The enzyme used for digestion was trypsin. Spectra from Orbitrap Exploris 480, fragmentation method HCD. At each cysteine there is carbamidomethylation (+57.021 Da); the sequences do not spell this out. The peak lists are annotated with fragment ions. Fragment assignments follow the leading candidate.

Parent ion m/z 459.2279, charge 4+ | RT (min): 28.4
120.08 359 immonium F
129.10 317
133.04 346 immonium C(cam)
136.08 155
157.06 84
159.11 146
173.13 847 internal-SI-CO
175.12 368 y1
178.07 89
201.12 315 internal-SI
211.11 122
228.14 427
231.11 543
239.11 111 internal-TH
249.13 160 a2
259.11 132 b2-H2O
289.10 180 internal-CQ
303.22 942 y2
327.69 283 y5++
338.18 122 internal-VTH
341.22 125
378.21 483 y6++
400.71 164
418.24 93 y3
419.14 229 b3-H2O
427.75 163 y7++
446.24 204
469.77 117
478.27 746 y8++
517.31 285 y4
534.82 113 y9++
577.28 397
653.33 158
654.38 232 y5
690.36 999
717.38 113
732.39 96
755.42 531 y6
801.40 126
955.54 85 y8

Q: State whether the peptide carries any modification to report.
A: No reportable modification.

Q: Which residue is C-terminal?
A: R = arginine.

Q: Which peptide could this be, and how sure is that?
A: {"EFCQNSITVTHVDKR": "99%"}

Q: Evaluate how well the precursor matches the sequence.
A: Compared with the calculated m/z (459.2283), the error amounts to -0.8 ppm.